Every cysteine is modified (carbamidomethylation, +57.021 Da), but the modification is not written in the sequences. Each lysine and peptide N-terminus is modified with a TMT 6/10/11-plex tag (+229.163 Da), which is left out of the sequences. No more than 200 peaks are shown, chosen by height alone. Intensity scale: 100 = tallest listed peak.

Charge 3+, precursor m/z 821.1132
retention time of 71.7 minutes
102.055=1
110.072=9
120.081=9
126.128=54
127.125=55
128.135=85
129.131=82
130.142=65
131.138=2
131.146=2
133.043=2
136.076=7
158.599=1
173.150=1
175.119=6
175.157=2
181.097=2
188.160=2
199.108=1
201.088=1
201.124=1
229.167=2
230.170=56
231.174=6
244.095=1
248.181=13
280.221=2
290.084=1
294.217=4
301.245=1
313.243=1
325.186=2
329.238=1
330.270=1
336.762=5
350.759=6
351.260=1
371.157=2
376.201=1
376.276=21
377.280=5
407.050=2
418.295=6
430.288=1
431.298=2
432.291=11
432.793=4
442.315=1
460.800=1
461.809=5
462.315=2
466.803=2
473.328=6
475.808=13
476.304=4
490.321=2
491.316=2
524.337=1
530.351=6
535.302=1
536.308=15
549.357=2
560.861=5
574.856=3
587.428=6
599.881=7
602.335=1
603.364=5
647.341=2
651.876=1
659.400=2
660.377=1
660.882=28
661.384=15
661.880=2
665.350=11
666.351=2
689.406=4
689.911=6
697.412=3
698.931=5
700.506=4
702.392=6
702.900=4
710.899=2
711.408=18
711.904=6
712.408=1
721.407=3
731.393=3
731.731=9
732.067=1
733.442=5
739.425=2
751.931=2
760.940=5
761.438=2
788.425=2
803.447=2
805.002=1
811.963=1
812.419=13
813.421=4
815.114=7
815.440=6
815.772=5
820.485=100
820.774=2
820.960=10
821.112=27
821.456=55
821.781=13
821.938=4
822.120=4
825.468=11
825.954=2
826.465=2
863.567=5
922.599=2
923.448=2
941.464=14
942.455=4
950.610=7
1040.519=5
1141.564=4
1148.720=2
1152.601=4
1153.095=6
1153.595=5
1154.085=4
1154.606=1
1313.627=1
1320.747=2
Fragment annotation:
mz,ion
376.276,y1
536.308,y2
665.350,y3
812.419,y4
941.464,y5
1040.519,y6
1141.564,y7
1313.627,y9
587.428,b1
294.217,b1^2
700.506,b2
350.759,b2^2
863.567,b3
432.291,b3^2
950.610,b4
475.808,b4^2
524.337,b5^2
1148.720,b6
574.856,b6^2
603.364,b7^2
1320.747,b8
660.882,b8^2
711.408,b9^2
760.940,b10^2
825.468,b11^2
647.341,y3-H2O
923.448,y5-H2O
466.803,b4-H2O^2
651.876,b8-H2O^2
702.392,b9-H2O^2
751.931,b10-H2O^2
815.114,precursor-H2O^3
821.112,precursor^3
181.097,PT-H2O internal
199.108,PT internal
201.124,TV internal
371.157,PTGD internal
102.055,E immonium
120.081,F immonium
133.043,C(cam) immonium
136.076,Y immonium
230.170,whole tag
126.128,reporter ion
127.125,reporter ion
128.135,reporter ion
129.131,reporter ion
130.142,reporter ion
131.138,reporter ion
131.146,reporter ion
231.174,whole tag M+1
351.260,b2^2 M+1
377.280,y1 M+1
432.793,b3^2 M+1
661.384,b8^2 M+1
661.880,b8^2 M+2
666.351,y3 M+1
702.900,b9-H2O^2 M+1
711.904,b9^2 M+1
712.408,b9^2 M+2
761.438,b10^2 M+1
813.421,y4 M+1
Best match: KLYSPTGDTVEFECK
Match probability: 99%
Mods: only the fixed ones
Chemical formula: C102[13C]12H180N21[15N]3O33S
Monoisotopic mass: 2460.3179 Da
Precursor error: -0.1 ppm
Matched intensity: 65%
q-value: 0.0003
Protein match: Sushi domain-containing protein (CFH, A0ABI7ZF47)
Protein positions: 1136-1150
Taxon: Felis catus
Neutral mass: 2460.318 Da
Residues the ladder does not order: none

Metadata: Organism(s): Felis catus. The study looks for serum protein biomarkers of feline primary cardiomyopathy with congestive heart failure. Serum from cats with cardiomyopathy and congestive heart failure, cats with asymptomatic cardiomyopathy and healthy cats was compared by TMT-based quantitative proteomics. Each run is a TMT sixplex pool of five samples plus a pooled internal standard. Experimental condition: material: serum. The peptides come from proteins digested with trypsin. The instrument was Q Exactive.